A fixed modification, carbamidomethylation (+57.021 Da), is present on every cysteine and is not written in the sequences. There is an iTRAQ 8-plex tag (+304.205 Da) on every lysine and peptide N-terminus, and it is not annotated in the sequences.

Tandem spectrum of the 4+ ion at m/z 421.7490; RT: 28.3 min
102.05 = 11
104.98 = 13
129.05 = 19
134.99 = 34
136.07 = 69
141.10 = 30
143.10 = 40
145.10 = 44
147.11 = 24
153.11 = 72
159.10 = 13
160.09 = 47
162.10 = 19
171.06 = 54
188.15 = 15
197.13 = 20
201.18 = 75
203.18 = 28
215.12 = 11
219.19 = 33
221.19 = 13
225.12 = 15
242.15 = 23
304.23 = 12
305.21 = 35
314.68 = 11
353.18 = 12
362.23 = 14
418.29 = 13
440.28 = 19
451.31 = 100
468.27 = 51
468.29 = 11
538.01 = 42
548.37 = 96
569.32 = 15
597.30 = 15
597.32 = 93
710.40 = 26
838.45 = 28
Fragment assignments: y1+ (451.31), y2+ (548.37), b1+ (468.27), b2+ (597.32), b3+ (710.40), b4+ (838.45), a1+ (440.28), a2+ (569.32), Imm-E (102.05), Imm-Y (136.07)
Interpretation: YELQLANPK
Certainty: firm
Elemental formula: C63[13C]14H126N18[15N]2O21
Calculated mass: 1682.9817 Da
Mass error: -8.8 ppm
Intensity explained: 39%
Bond coverage: 6 of 8
Precursor neutral mass: 1682.967 Da
Order not fixed by the main ion series: L5-N7

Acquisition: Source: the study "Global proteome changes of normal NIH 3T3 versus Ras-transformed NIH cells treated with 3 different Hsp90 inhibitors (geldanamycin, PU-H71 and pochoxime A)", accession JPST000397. The sample was sourced from Mus musculus. The sample: material: cultured fibroblast cells; time: 24 h treatment; medium: DMEM with 10% fetal bovine serum; mixed in run: normal NIH-3T3 and Ras-transformed NIH-3T3 cells treated with vehicle (DMSO), geldanamycin, PU-H71 or pochoxime A. The proteins underwent trypsin digestion. Instrument: TripleTOF 5600.